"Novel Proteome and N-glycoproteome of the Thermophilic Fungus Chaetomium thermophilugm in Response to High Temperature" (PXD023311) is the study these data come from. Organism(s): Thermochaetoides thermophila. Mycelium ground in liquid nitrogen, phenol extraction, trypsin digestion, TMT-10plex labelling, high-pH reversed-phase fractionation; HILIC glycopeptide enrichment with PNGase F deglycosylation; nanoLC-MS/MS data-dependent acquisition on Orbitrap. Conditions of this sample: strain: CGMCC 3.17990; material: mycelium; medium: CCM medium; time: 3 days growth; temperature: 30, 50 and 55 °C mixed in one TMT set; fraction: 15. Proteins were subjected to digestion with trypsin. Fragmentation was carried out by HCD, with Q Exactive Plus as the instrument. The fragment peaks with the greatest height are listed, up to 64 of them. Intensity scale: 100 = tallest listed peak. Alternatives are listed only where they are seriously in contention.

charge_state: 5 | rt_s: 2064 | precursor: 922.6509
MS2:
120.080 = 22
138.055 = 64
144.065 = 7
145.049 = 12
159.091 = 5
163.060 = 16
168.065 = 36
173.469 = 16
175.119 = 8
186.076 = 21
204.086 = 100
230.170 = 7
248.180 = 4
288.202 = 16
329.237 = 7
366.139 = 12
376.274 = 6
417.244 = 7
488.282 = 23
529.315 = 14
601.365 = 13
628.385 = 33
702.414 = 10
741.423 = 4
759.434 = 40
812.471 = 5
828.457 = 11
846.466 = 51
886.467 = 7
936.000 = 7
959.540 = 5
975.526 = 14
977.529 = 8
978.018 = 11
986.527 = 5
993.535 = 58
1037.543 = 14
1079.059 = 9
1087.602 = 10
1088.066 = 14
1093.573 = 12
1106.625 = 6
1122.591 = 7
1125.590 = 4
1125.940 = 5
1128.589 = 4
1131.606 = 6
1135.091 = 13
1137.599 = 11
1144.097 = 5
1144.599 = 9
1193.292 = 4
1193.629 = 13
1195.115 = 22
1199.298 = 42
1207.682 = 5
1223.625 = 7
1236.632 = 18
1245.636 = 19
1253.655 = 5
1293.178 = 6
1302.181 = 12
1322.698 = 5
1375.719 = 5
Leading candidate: [+229.1629]-VAEVPSFQWLDRN[+1216.4229]VTVDTLFSGTLAEIR
Reliability: high, 90%
Competing matches: n/a
Modified residues: a TMT 6/10/11-plex tag on the N-terminus and an N-glycan of composition HexNAc2Hex5 on N13 | Formula: C197[13C]4H319N40[15N]O81 | Calculated mass: 4608.2208 Da | Precursor mass error: -0.6 ppm | Explained intensity: 75% | Backbone bonds with an ion: 21 of 27 | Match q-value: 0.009 | From protein: Glucanase (CTHT_0050750, G0SD43) | Observed mass: 4608.218 Da
Ion assignments:
204.086,ox HexNAc
138.055,ox HexNAc fragment
993.535,y9
846.466,y8
1199.298,Y1^3
759.434,y7
168.065,ox HexNAc-2H2O
628.385,b4
488.282,y4
120.080,imm F
186.076,ox HexNAc-H2O
288.202,y2
975.526,y9-18
529.315,b3
1135.091,b18-18^2
601.365,y5
366.139,ox HexHexNAc
1093.573,b17^2
978.018,b15-17^2
828.457,y8-18
1087.602,b8
702.414,y6
1144.599,y20-18^2
977.529,b15-18^2
175.119,y1
936.000,b14^2
417.244,y3
230.170,cleaved tag
886.467,b13^2
329.237,b1
144.065,ox HexNAc fragment
1106.625,y10
1131.606,Y0^3
159.091,imm W
959.540,b7
986.527,b15^2
1144.097,b18^2
812.471,b6
1322.698,y12
741.423,y7-18